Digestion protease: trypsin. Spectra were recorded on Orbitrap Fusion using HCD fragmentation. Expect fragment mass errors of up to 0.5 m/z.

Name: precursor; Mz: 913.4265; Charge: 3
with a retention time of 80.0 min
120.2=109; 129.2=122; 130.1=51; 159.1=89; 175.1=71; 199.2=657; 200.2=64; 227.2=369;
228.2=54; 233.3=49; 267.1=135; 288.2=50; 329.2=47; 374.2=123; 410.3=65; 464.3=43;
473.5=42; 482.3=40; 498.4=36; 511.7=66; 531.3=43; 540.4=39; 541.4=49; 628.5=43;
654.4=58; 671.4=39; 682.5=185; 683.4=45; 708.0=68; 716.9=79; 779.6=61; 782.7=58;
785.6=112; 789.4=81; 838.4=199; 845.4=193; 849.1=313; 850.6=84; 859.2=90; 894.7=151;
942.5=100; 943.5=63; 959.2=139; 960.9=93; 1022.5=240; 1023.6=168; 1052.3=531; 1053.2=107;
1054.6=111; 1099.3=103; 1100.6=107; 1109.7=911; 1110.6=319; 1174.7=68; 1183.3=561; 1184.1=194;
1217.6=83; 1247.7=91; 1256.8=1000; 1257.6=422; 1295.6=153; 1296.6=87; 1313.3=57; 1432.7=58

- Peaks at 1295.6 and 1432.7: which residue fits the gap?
  For a gap of 137.1, the match is histidine (H), with residue mass 137.1.

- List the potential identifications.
  LIFFDGEEAFHHWSPQDSLYGSR (firm, 99%)

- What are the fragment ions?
  m/z 120.2: Imm-F
m/z 159.1: Imm-W
m/z 175.1: y1
m/z 199.2: a2
m/z 227.2: b2
m/z 374.2: b3
m/z 464.3: y4-H2O
m/z 482.3: y4
m/z 682.5: y6
m/z 683.4: y6 isotope
m/z 708.0: y12-H2O^2
m/z 716.9: y12^2
m/z 785.6: y13^2
m/z 789.4: y20^3
m/z 838.4: y21^3
m/z 859.2: y14^2 or b14^2
m/z 894.7: y15^2
m/z 959.2: y16^2
m/z 1022.5: y9 or b9
m/z 1052.3: y18^2
m/z 1100.6: y19-H2O^2
m/z 1109.7: y19^2 or y10
m/z 1183.3: y20^2
m/z 1247.7: y21-H2O^2
m/z 1256.8: y21^2
m/z 1295.6: y11
m/z 1296.6: y11 isotope
m/z 1313.3: y22^2
m/z 1432.7: y12

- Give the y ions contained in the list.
  y1, y4, y6, y11, y12, y13, y15, y16, y18, y20, y21 and y22.

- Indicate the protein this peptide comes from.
  Glutaminyl-peptide cyclotransferase (Qpct, Q9CYK2), residues 196 to 218.

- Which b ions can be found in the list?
  b2 and b3.